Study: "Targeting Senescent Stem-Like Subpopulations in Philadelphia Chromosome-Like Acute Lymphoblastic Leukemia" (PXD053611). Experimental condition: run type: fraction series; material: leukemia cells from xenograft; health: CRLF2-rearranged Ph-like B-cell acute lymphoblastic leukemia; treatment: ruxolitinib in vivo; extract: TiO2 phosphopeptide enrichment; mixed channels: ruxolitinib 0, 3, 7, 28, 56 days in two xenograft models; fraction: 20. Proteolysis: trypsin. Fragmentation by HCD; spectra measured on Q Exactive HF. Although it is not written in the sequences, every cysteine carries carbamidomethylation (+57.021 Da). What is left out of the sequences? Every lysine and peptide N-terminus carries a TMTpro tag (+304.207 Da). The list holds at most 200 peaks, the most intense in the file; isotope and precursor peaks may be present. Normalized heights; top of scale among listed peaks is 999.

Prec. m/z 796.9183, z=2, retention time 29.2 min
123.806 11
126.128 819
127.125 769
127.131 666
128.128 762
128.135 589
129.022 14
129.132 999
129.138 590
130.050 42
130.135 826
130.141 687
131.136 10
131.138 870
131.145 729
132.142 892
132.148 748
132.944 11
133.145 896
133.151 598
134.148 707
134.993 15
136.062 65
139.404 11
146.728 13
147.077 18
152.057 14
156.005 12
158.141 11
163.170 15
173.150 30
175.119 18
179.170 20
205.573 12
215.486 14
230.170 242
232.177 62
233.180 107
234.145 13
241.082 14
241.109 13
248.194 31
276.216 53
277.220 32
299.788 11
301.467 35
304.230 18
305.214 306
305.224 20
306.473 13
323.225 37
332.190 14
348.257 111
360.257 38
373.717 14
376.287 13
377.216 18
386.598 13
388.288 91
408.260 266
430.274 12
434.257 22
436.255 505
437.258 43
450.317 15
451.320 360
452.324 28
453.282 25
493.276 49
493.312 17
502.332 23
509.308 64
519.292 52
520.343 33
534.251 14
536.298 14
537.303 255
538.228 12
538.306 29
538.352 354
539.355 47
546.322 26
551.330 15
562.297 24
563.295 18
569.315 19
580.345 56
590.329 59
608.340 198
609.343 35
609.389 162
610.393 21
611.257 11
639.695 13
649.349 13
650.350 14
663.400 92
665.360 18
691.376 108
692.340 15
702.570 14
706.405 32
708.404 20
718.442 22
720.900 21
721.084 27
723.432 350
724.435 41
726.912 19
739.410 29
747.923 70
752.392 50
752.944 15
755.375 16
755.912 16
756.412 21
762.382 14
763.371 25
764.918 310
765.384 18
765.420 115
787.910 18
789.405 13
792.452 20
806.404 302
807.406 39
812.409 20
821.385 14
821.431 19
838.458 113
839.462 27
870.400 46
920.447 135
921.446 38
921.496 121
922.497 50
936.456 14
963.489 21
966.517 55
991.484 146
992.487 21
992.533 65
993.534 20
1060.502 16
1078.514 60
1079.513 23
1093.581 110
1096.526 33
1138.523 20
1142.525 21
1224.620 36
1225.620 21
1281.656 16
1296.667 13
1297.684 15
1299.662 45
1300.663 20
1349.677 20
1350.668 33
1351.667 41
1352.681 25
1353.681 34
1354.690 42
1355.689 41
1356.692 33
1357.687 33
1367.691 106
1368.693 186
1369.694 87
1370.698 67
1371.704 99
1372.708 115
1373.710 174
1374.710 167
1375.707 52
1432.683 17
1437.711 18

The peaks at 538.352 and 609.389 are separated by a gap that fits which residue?
A residue mass of 71.037, that of alanine (A), matches the observed gap of 71.037.

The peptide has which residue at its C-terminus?
Lysine, symbol K.

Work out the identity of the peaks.
129.13 reporter ion; 133.15 reporter ion; 132.14 reporter ion; 131.14 reporter ion; 130.14 reporter ion; 126.13 reporter ion; 127.13 reporter ion; 128.13 reporter ion; 132.15 reporter ion; 131.15 reporter ion; 134.15 reporter ion; 130.14 reporter ion; 127.13 reporter ion; 133.15 reporter ion; 129.14 reporter ion; 128.14 reporter ion; 436.26 b1; 451.32 y1; 538.35 y2; 723.43 y4; 764.92 precursor-64(2+); 305.21 cleaved tag; 806.40 b5-64; 408.26 a1; 537.30 b2; 608.34 b3; 609.39 y3; 991.48 b7-64; 920.45 b6-64; 921.50 y6-64; 765.42 precursor-64(2+) 13C; 838.46 y5; 1093.58 y8-64; 691.38 b4-64; 992.53 y7-64; 509.31 a2; 1078.51 b8-64; 590.33 b3-18; 580.35 a3; 519.29 b2-18; 922.50 y6-64 13C; 539.36 y2 13C; 870.40 b5; 437.26 b1 13C; 724.44 y4 13C; 807.41 b5-64 13C; 921.45 b6-64 13C; 609.34 b3 13C; 520.34 y2-18; 706.41 y4-17; 538.31 b2 13C; 452.32 y1 13C; 839.46 y5 13C; 1079.51 b8-64 13C; 610.39 y3 13C; 992.49 b7-64 13C; 993.53 y7-64 13C; 821.43 y5-17; 787.91 precursor-18(2+); 755.38 b4; 131.14 reporter ion

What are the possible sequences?
MTAM(ox)DNASK [very high, 99%]